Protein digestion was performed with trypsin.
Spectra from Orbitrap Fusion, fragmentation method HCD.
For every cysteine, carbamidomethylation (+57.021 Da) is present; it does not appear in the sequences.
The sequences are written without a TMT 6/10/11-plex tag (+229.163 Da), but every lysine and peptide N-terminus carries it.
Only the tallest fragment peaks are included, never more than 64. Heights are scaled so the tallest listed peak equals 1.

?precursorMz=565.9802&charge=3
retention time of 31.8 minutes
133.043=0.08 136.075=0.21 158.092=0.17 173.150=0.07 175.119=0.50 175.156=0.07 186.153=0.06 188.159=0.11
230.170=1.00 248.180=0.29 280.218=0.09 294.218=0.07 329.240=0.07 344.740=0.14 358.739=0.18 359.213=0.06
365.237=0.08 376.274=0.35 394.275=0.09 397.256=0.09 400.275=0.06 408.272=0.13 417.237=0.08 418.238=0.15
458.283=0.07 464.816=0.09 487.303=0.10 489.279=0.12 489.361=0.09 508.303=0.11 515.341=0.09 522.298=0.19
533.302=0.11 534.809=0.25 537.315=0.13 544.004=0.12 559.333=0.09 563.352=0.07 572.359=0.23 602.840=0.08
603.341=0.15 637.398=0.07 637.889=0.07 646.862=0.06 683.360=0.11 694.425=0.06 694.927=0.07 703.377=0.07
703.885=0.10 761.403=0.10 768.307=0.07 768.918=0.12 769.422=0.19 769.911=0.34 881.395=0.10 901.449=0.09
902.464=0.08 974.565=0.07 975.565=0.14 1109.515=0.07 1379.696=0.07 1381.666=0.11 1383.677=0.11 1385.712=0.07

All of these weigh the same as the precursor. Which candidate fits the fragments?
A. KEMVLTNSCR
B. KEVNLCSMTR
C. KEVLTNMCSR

C fits best.

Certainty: 0.99
Ions assigned: cleaved tag at 230.170, y1 at 175.119, b6++ at 572.359, b2++ at 358.739, y1-NH3 at 158.092, b3++ at 408.272, b9++ at 761.403, y7 at 881.395, b5++ at 515.341, b4++ at 464.816, imm C(cam) at 133.043, y9 at 1109.515, b6-H2O++ at 563.352, b1++ at 294.218, b7++ at 637.889, y6 at 768.307